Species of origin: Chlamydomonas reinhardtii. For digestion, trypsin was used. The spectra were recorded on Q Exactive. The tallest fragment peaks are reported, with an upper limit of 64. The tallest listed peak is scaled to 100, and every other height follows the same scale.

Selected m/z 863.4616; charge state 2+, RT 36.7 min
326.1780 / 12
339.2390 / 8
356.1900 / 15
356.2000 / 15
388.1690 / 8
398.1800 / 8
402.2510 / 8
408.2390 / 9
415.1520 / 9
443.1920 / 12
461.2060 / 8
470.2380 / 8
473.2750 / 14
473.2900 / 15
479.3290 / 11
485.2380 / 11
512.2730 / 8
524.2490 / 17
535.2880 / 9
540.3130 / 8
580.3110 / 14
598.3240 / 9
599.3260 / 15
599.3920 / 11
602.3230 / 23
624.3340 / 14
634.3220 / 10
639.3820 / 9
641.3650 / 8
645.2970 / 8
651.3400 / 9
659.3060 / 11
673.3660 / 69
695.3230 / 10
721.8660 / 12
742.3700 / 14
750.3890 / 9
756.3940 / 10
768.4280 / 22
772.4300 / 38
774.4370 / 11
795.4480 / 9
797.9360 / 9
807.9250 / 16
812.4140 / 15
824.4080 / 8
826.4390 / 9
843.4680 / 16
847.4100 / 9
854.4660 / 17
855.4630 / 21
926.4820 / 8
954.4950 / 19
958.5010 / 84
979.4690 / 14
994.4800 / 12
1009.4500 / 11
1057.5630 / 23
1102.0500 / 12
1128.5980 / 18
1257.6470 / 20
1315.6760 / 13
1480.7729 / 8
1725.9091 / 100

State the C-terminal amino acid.
Arginine, symbol R.

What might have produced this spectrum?
IIGQGEAVDAVAEAVQR
Estimated confidence: 99%

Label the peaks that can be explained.
y3 at 402.2510, y4 at 473.2900, y5 at 602.3230, y6 at 673.3660, y7 at 772.4300, y8 at 843.4680, y9 at 958.5010, y10 at 1057.5630, y11 at 1128.5980, y12 at 1257.6470, y14^2 at 721.8660, y15^2 at 750.3890, b6 at 598.3240, b8 at 768.4280, b10 at 954.4950, y8-NH3 at 826.4390, b6-H2O at 580.3110, b7-H2O at 651.3400, prec-H2O^2 at 854.4660, prec at 1725.9091

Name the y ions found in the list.
y3, y4, y5, y6, y7, y8, y9, y10, y11, y12, y14 and y15.